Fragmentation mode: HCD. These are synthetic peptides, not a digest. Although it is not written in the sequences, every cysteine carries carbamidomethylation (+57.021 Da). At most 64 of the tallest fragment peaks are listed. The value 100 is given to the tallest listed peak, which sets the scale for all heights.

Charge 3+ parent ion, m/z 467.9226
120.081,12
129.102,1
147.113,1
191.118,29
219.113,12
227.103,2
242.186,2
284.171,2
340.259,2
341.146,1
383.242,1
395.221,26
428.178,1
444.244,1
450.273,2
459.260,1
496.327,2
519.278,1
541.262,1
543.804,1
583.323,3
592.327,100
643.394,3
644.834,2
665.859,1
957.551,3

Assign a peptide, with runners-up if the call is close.
AFPENSLFLVHK, 0.99

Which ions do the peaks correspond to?
120.081: imm F, 129.102: y(1)-H2O, 147.113: y(1), 191.118: a(2), 219.113: b(2), 227.103: int. PE, 284.171: y(2), 341.146: int. PEN, 383.242: y(3), 395.221: y(10) 3+, 428.178: int. PENS, 444.244: y(11) 3+, 496.327: y(4), 541.262: int. PENSL, 543.804: y(9) 2+, 583.323: y(10)-H2O 2+, 592.327: y(10) 2+, 643.394: y(5), 665.859: y(11) 2+, 957.551: y(8)